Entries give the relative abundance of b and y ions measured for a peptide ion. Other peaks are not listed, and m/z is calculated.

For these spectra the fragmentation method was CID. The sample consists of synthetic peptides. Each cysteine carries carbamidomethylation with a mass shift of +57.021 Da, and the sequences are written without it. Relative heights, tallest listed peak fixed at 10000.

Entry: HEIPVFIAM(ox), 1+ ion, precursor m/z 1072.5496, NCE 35
350.174 (400) [y3]
380.193 (900) [b3]
477.246 (300) [b4]
497.243 (1000) [y4]
576.314 (1801) [b5]
596.311 (100) [y5]
693.364 (8701) [y6]
723.382 (4600) [b6]
806.448 (3101) [y7]
836.466 (9600) [b7]
907.504 (10000) [b8]
935.491 (200) [y8]

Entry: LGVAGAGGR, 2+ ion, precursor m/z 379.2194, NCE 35
171.113 (1400) [b2]
175.119 (500) [y1]
232.140 (200) [y2]
270.181 (3401) [b3]
289.162 (2200) [y3]
294.167 (3000) [y7^2]
322.677 (400) [y8^2]
341.218 (4500) [b4]
360.199 (1801) [y4]
398.240 (800) [b5]
417.220 (10000) [y5]
469.277 (1700) [b6]
488.258 (9102) [y6]
526.298 (300) [b7]
583.320 (100) [b8]
587.326 (2200) [y7]
644.347 (1400) [y8]

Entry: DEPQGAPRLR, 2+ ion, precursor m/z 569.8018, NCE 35
175.119 (200) [y1]
399.241 (100) [y7^2]
447.767 (8398) [y8^2]
482.746 (200) [b9^2]
512.288 (10000) [y9^2]
527.210 (100) [b5]
541.357 (1300) [y4]
669.415 (300) [y6]
797.474 (100) [y7]
851.401 (100) [b8]
964.485 (400) [b9]

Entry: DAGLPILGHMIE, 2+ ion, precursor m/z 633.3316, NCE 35
187.071 (200) [b2]
244.093 (1899) [b3]
261.145 (200) [y2]
357.177 (2200) [b4]
454.230 (100) [b5]
455.247 (1000) [y8^2]
503.263 (700) [b10^2]
511.789 (200) [y9^2]
529.244 (200) [y4]
540.299 (200) [y10^2]
559.805 (2000) [b11^2]
567.314 (900) [b6]
575.818 (200) [y11^2]
586.265 (1000) [y5]
680.398 (600) [b7]
699.349 (600) [y6]
737.419 (100) [b8]
812.433 (100) [y7]
874.478 (200) [b9]
909.486 (10000) [y8]
1005.519 (1000) [b10]
1022.570 (100) [y9]
1079.592 (200) [y10]
1118.603 (1200) [b11]

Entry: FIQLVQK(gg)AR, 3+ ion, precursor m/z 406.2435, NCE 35
175.119 (700) [y1]
244.651 (400) [y3^2]
246.156 (1801) [y2]
261.160 (2700) [b2]
308.680 (1700) [y4^2]
358.214 (1899) [y5^2]
389.218 (2000) [b3]
414.756 (600) [y6^2]
478.785 (10000) [y7^2]
486.287 (500) [b7^2]
488.294 (3601) [y3]
502.302 (2000) [b4]
521.806 (300) [b8^2]
535.327 (1500) [y8^2]
601.371 (1200) [b5]
616.353 (2900) [y4]
715.421 (400) [y5]
729.429 (200) [b6]

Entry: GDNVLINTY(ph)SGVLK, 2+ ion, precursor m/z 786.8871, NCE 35
260.197 (400) [y2]
287.099 (200) [b3]
359.265 (400) [y3]
386.167 (1300) [b4]
416.287 (400) [y4]
481.223 (300) [y8^2]
499.251 (1899) [b5]
503.319 (700) [y5]
537.765 (100) [y9^2]
594.307 (900) [y10^2]
612.335 (3899) [b6]
643.841 (700) [y11^2]
700.863 (1200) [y12^2]
726.378 (1000) [b7]
746.348 (2300) [y6]
758.376 (1700) [y13^2]
827.426 (400) [b8]
847.396 (1300) [y7]
961.439 (10000) [y8]
1070.455 (300) [b9]
1074.523 (6401) [y9]
1157.487 (300) [b10]
1187.607 (4800) [y10]
1214.509 (200) [b11]
1286.676 (200) [y11]
1313.577 (900) [b12]
1426.661 (1200) [b13]

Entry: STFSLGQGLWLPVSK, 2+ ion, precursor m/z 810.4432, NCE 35
234.145 (300) [y2]
333.213 (100) [y3]
423.187 (200) [b4]
430.266 (10000) [y4]
536.271 (300) [b5]
543.350 (4199) [y5]
593.293 (200) [b6]
642.869 (200) [y12^2]
716.403 (1400) [y13^2]
721.352 (700) [b7]
729.429 (3601) [y6]
778.373 (300) [b8]
842.513 (800) [y7]
891.457 (1100) [b9]
899.535 (3401) [y8]
1027.594 (1100) [y9]
1077.536 (2100) [b10]
1084.615 (4800) [y10]
1190.620 (5098) [b11]
1197.699 (600) [y11]
1284.731 (700) [y12]
1386.742 (800) [b13]
1473.774 (300) [b14]